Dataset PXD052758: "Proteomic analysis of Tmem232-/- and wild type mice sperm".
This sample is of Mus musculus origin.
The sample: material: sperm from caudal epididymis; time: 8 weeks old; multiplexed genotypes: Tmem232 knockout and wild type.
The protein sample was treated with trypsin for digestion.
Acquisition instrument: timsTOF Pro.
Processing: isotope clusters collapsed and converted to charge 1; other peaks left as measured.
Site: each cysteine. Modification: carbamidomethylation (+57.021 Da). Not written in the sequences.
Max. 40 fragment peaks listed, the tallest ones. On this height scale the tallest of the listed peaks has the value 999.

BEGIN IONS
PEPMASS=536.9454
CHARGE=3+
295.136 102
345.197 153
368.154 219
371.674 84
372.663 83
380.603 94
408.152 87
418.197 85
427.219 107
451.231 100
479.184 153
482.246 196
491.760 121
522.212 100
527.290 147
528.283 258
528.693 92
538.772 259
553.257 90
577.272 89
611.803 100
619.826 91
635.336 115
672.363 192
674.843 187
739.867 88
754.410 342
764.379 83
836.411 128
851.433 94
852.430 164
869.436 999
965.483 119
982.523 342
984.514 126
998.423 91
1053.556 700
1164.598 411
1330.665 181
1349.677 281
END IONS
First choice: DLTPEAICHRTAPK
Match probability: 90%
Mods: only the fixed ones; Elemental formula: C68H113N21O22S; Matched intensity: 41%; From protein: Mucin 3A, cell surface associated (Muc3a, Q3U5A2); Protein positions: 21-34; Organism: Mus musculus; Neutral mass: 1607.814 Da
Annotation:
427.22: b4
491.76: y8++
527.29: y9++
851.43: y7-H2O
869.44: y7
965.48: y8-NH3
982.52: y8
1053.56: y9
1164.60: y10-H2O